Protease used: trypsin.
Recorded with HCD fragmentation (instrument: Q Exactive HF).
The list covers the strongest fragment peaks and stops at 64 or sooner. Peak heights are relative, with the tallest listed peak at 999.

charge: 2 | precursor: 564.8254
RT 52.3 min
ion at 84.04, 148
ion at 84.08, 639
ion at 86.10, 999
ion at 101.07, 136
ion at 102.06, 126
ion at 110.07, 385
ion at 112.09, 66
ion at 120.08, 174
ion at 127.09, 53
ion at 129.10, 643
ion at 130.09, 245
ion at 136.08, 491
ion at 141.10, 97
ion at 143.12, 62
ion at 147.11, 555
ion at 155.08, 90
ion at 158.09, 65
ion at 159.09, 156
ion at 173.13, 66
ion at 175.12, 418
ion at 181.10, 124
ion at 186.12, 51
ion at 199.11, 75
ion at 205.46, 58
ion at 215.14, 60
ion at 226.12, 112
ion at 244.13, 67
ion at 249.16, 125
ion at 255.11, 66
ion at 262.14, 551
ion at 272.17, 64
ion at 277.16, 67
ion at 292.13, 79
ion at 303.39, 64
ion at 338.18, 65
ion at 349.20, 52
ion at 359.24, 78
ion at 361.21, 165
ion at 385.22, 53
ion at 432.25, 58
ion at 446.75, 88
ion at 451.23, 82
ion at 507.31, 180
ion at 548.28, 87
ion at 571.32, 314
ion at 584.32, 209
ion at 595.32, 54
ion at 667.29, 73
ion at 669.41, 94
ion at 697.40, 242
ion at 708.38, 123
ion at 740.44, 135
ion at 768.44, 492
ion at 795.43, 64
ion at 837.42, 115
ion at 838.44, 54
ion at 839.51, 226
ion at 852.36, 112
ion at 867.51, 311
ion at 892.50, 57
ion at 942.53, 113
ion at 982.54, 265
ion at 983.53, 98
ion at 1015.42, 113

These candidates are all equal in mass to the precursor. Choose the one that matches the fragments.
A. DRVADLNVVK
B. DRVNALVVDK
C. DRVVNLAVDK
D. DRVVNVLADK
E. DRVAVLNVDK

C, sequence DRVVNLAVDK.

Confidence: 99%
Peak identities:
immonium K-17: 84.08
immonium L/I: 86.10
immonium R-17: 112.09
y1-18: 129.10
y1-17: 130.09
y1: 147.11
y2-18: 244.13
b2-17: 255.11
y2: 262.14
b6(2+): 349.20
y3: 361.21
y4: 432.25
y9(2+): 507.31
b5: 584.32
a6: 669.41
b6: 697.40
a7: 740.44
b7: 768.44
a8: 839.51
b8: 867.51
b9: 982.54